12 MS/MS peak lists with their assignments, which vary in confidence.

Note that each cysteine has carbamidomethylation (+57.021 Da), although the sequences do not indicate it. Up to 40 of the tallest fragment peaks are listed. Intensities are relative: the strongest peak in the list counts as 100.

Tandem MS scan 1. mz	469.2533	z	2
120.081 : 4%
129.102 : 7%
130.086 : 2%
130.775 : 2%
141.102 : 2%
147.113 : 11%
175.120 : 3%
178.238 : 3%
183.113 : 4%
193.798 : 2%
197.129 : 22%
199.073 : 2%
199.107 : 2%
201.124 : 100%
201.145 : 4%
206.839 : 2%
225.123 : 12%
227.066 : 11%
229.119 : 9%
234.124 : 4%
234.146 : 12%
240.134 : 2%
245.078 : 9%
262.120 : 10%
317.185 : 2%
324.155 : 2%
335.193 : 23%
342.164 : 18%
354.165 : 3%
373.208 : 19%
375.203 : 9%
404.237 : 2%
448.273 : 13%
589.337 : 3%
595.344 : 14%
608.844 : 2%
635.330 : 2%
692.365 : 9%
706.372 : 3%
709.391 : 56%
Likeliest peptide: DLNFLTSK [confident, 98%]
Monoisotopic mass: 936.4916 Da | Precursor mass error: +0.4 ppm | Intensity explained: 68% | Source protein: Uncharacterized protein LOC113509031 (LOC113509031, A0A7E5X654) | Position in protein: 44-51 | Stretches of unproven order: D1-L2
Peak identities:
147.113  y1
234.146  y2
335.193  y3
448.273  y4
595.344  y5
709.391  y6
229.119  b2
129.102  y1-H2O
130.086  y1-NH3
317.185  y3-H2O
692.365  y6-NH3
201.124  a2
234.124  int(NF-CO)
262.120  int(NF)
375.203  int(LNF)
120.081  immonium F

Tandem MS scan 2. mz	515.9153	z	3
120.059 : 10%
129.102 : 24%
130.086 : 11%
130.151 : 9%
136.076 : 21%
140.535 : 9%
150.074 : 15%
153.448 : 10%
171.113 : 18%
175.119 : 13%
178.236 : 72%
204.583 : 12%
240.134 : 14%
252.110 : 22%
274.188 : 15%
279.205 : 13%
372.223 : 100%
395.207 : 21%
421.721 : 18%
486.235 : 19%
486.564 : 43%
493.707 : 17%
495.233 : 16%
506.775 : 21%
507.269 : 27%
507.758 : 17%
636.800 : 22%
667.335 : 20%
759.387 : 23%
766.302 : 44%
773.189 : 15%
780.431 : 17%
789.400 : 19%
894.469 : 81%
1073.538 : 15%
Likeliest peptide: unknown

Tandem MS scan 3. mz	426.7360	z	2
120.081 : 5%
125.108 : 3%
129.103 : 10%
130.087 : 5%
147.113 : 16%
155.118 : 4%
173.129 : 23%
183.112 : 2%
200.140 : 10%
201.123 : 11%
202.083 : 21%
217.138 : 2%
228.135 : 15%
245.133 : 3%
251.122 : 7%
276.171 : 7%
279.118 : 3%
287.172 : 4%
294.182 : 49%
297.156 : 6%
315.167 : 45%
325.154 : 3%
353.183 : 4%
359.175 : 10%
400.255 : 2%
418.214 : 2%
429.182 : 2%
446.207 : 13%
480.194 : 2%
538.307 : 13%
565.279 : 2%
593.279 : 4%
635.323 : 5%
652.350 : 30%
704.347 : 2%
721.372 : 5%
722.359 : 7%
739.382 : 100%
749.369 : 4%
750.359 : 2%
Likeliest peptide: LSNIMFK [fairly confident, 85%]
Monoisotopic mass: 851.4575 Da | Precursor mass error: -0.1 ppm | Intensity explained: 93% | Stretches of unproven order: I4-M5
Peak identities:
147.113  y1
294.182  y2
538.307  y4
652.350  y5
739.382  y6
201.123  b2
315.167  b3
129.103  y1-H2O
130.087  y1-NH3
276.171  y2-H2O
635.323  y5-NH3
721.372  y6-H2O
722.359  y6-NH3
183.112  b2-H2O
297.156  b3-H2O
173.129  a2
287.172  a3
200.140  int(NI-CO)
202.083  int(SN)
217.138  int(IM-CO)
228.135  int(NI)
245.133  int(IM)
251.122  int(MF-CO)
279.118  int(MF)
359.175  int(NIM)
446.207  int(SNIM)
120.081  immonium F

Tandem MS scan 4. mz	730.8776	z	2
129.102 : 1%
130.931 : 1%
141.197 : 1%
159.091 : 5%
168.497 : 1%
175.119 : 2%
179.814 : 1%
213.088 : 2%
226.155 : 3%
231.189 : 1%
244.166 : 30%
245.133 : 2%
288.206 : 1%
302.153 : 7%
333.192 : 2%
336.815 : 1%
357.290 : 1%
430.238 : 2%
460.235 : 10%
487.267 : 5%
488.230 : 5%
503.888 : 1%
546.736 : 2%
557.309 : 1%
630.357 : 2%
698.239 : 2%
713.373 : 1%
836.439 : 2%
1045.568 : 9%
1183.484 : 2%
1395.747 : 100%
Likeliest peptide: FPGWIFSHGVWK [fairly confident, 85%]
Monoisotopic mass: 1459.7401 Da | Precursor mass error: +0.4 ppm | Intensity explained: 18% | Source protein: SFRICE_004770 (SFRICE_004770, A0A2H1VT10) | Position in protein: 29-40 | Stretches of unproven order: F1-G3, I5-F6, S7-V10, W11-K12
Peak identities:
333.192  y2
713.373  y6
487.267  y8^2
302.153  b3
488.230  b4
129.102  y1-H2O
460.235  a4
159.091  immonium W

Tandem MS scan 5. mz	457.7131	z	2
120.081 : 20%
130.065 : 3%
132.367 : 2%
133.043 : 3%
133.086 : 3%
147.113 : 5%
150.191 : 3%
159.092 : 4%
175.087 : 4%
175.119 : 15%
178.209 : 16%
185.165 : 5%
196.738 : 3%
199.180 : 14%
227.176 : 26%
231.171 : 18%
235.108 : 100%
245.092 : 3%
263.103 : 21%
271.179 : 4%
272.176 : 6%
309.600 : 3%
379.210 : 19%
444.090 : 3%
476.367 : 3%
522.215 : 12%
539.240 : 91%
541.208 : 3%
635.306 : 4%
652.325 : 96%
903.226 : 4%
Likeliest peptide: DFLCGFR [leaning, 65%]
Peak identities:
175.119  y1
379.210  y3
539.240  y4
652.325  y5
263.103  b2
522.215  y4-NH3
245.092  b2-H2O
235.108  a2
120.081  immonium F
133.043  immonium C(cam)

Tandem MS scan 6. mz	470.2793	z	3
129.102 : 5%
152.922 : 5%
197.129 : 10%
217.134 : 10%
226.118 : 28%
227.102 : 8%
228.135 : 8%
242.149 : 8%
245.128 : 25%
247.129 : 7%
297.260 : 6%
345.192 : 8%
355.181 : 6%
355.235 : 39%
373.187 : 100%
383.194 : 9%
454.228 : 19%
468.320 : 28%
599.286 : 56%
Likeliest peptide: no peptide assigned

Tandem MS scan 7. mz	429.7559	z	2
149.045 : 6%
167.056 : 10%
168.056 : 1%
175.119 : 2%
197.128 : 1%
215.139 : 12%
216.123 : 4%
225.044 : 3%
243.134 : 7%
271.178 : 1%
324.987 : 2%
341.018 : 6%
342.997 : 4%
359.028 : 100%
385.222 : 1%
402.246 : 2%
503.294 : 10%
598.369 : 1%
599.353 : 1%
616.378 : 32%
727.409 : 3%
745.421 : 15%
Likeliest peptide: LELTNLR [fairly confident, 95%]
Monoisotopic mass: 857.4971 Da | Precursor mass error: +0.2 ppm | Intensity explained: 39% | Source protein: Uncharacterized protein LOC113499599 (LOC113499599, A0A7E5W5F9) | Position in protein: 323-329 | Stretches of unproven order: N5-L6
Peak identities:
175.119  y1
402.246  y3
503.294  y4
616.378  y5
745.421  y6
243.134  b2
271.178  y2-NH3
385.222  y3-NH3
598.369  y5-H2O
599.353  y5-NH3
727.409  y6-H2O
215.139  a2

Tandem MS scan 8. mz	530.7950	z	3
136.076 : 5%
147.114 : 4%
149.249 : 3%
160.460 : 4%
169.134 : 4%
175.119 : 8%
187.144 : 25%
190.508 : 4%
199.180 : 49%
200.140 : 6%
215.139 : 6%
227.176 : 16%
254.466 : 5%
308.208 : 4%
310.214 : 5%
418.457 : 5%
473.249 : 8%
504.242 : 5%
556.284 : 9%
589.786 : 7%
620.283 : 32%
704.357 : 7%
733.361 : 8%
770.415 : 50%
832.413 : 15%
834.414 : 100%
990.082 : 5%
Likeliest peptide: no peptide assigned

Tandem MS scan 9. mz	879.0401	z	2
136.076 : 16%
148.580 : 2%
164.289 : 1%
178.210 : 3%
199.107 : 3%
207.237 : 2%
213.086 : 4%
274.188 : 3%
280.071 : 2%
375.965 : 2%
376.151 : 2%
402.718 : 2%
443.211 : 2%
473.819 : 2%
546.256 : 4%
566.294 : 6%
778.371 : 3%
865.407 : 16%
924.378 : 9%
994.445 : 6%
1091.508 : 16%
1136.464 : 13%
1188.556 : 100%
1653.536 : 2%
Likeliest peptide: unassigned

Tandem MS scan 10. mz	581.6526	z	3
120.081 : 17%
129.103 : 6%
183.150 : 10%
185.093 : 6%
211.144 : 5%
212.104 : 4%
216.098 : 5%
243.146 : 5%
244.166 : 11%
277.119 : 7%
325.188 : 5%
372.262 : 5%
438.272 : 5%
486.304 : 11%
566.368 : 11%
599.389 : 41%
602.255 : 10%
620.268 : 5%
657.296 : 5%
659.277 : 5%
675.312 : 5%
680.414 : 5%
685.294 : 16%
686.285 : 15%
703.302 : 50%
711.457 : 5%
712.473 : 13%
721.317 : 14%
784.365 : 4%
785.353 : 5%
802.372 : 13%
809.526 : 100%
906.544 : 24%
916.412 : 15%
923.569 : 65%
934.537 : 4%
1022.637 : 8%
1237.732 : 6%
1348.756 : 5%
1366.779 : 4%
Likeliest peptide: QTFENTVNPILNKPK [fairly confident, 90%]
Monoisotopic mass: 1741.9363 Da | Precursor mass error: -0.2 ppm | Intensity explained: 87% | Stretches of unproven order: Q1-F3, P14-K15
Peak identities:
244.166  y2
372.262  y3
486.304  y4
599.389  y5
712.473  y6
809.526  y7
923.569  y8
1022.637  y9
1237.732  y11
1366.779  y12
620.268  b5
721.317  b6
129.103  y1-H2O
906.544  y8-NH3
1348.756  y12-H2O
212.104  b2-H2O
602.255  b5-H2O
703.302  b6-H2O
802.372  b7-H2O
916.412  b8-H2O
183.150  int(PI-CO)
211.144  int(PI)
216.098  int(NT)
243.146  int(NK)
277.119  int(FE)
325.188  int(NPI)
438.272  int(NPIL)
566.368  int(PILNK)
120.081  immonium F

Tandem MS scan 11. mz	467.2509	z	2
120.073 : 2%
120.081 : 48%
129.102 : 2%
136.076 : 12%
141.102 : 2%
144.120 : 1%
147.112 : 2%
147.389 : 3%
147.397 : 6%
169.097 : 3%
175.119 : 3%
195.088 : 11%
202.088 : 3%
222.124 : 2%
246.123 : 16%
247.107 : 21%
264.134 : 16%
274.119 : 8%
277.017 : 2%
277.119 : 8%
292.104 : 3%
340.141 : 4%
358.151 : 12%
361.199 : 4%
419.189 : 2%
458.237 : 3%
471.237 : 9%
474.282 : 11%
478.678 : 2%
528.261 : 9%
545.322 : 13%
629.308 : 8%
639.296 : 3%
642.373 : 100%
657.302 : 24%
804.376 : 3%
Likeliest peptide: QYPALWR [fairly confident, 90%]
Monoisotopic mass: 932.4868 Da | Precursor mass error: +0.4 ppm | Intensity explained: 45% | Stretches of unproven order: Q1-Y2
Peak identities:
175.119  y1
361.199  y2
474.282  y3
545.322  y4
642.373  y5
274.119  b2-H2O
264.134  a2
141.102  int(PA-CO)
169.097  int(PA)
136.076  immonium Y

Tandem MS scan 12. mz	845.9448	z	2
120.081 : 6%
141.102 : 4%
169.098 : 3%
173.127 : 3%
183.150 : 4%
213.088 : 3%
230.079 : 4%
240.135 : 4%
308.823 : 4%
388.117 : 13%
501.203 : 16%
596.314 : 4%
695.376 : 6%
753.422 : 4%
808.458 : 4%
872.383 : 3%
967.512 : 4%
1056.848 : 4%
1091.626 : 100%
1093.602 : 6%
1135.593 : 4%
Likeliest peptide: no confident match

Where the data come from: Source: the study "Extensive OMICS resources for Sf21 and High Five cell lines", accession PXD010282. Species in the dataset: Spodoptera frugiperda and Trichoplusia ni. Digestion was done with trypsin. Fragments with a clear isotope pattern were recalculated as singly charged ions.